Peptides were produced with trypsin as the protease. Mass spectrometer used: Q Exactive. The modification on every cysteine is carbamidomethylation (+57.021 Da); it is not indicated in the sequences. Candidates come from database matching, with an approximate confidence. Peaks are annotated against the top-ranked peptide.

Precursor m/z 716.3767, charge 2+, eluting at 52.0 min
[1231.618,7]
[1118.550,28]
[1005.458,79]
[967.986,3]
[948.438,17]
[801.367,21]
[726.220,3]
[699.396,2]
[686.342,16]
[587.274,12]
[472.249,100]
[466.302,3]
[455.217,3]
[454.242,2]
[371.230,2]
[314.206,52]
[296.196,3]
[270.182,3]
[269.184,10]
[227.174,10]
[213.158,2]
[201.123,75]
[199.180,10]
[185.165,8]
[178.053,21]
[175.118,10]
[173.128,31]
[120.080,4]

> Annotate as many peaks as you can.
175.118 y1 | 472.249 y4 | 587.274 y5 | 686.342 y6 | 801.367 y7 | 948.438 y8 | 1005.458 y9 | 1118.550 y10 | 1231.618 y11 | 201.123 b2 | 314.206 b3 | 454.242 y4-H2O | 455.217 y4-NH3 | 296.196 b3-H2O | 466.302 b5-H2O | 173.128 a2 | 199.180 internal LL-CO | 227.174 internal LL | 120.080 imm F

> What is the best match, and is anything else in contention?
SLLLGFDVDPAER, probability 99%

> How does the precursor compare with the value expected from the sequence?
The calculated m/z comes out at 716.3775, for an error of -1.2 ppm.

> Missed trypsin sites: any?
None were missed.

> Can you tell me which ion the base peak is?
The peak at m/z 472.249 is y4: the last 4 residues (PAER), charge 1+.

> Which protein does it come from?
biotin carboxylase (RAM_21220, A0A9R0NY31), residues 698 to 710.